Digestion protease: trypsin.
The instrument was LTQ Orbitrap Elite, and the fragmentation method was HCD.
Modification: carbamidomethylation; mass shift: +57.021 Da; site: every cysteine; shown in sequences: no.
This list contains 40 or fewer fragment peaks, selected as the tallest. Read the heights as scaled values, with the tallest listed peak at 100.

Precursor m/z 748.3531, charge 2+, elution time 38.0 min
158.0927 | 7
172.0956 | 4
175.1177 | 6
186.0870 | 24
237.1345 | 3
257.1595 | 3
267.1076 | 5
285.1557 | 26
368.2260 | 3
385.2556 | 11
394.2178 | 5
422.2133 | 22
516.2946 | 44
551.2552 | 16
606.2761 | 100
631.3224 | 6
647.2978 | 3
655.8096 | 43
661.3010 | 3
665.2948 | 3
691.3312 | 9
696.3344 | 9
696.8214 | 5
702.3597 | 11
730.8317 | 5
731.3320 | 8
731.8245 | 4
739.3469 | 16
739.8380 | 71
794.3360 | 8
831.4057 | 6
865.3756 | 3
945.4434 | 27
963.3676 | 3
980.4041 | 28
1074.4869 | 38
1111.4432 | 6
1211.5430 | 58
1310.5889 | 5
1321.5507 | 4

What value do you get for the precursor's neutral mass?
By the relation M = (m/z − 1.00728) × 2, M is 1494.692 Da.

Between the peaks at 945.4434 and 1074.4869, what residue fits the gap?
Gap 129.0435: glutamate (E), residue mass 129.0426.

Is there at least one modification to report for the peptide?
No, there is none to report.

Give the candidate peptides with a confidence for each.
- NAVHENEADMPLR - 99%

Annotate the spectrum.
158.09 -> a_2; 175.12 -> y_1; 186.09 -> b_2; 237.13 -> int(VH); 257.16 -> a_3; 267.11 -> int(HE); 285.16 -> b_3; 368.23 -> y_3-NH3; 385.26 -> y_3; 394.22 -> a_4; 422.21 -> b_4; 516.29 -> y_4; 551.26 -> b_5; 606.28 -> y_10 2+; 631.32 -> y_5; 655.81 -> y_11 2+; 665.29 -> b_6; 691.33 -> y_12 2+; 702.36 -> y_6; 739.35 -> parent-H2O 2+; 739.84 -> parent-NH3 2+; 794.34 -> b_7; 831.41 -> y_7; 865.38 -> b_8; 945.44 -> y_8; 980.40 -> b_9; 1074.49 -> y_9; 1111.44 -> b_10; 1211.54 -> y_10

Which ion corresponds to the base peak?
m/z 606.2761 corresponds to y_10 2+, i.e. the last 10 residues (HENEADMPLR), charge 2+.

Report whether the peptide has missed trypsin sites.
No.